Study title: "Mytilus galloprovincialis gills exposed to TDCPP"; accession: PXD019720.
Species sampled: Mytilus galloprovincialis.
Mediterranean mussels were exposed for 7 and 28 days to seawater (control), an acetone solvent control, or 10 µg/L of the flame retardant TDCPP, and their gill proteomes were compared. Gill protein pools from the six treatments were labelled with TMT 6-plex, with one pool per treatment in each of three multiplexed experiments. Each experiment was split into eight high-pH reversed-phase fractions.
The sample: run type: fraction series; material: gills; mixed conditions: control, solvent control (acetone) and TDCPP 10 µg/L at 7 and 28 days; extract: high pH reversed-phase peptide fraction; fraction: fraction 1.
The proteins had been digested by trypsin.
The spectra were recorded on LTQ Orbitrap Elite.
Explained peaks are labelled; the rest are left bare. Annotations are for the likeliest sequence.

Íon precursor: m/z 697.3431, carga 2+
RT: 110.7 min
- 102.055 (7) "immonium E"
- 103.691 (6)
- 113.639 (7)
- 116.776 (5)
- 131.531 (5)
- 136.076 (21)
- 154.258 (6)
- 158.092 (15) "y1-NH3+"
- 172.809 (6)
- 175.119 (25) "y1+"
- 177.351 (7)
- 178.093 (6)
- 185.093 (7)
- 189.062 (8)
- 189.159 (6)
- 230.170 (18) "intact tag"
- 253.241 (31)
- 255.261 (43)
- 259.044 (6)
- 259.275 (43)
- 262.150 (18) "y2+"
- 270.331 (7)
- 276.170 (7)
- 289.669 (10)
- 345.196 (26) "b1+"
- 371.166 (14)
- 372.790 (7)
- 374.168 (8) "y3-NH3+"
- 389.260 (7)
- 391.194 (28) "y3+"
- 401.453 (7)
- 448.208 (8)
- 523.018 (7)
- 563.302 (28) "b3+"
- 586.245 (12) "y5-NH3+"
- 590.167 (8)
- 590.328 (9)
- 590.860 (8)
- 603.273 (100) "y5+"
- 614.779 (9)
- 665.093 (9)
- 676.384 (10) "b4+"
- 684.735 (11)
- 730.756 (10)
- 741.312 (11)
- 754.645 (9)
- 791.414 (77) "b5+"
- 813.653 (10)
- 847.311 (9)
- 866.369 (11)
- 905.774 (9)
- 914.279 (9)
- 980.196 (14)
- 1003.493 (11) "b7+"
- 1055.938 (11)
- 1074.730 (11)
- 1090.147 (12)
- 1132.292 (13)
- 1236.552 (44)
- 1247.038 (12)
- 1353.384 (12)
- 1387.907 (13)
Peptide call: [+229.1629]-DFALDPDESR
Confidence in the match: 0.99
Molecular formula: C57[13C]4H93N14[15N]O22; Theoretical neutral mass: 1392.6724 Da; Mass error: -0.5 ppm; Bonds covered: 7 of 9; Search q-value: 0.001; Precursor neutral mass: 1392.672 Da; Residues whose order the peaks leave open: F2-A3, P6-D7